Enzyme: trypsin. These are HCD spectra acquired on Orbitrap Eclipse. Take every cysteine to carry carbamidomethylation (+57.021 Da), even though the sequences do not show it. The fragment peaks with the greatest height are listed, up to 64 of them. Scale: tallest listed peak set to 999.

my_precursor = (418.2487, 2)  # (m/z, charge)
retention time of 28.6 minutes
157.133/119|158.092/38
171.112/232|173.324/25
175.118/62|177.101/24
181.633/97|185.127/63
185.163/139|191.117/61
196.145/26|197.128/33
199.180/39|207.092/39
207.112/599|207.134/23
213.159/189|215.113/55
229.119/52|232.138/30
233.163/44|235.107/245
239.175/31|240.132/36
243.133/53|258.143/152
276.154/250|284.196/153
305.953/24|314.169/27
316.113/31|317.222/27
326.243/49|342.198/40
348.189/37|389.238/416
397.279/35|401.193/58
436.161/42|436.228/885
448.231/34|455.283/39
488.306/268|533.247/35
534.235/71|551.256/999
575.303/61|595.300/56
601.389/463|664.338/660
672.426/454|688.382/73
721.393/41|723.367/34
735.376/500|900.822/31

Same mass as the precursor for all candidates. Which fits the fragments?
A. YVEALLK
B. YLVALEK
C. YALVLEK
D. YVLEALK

Which one? C, YALVLEK. Count of matched b and y ions: 1 for A, 3 for B, 7 for C and 1 for D.

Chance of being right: 0.98
Peaks accounted for: a2 207.112, b2 235.107, y2-H2O 258.143, y2 276.154, internal-ALV 284.196, internal-LVL 326.243, internal-VLE 342.198, b3 348.189, y3 389.238, internal-ALVL 397.279, internal-LVLE 455.283, y4 488.306, y5 601.389, y6 672.426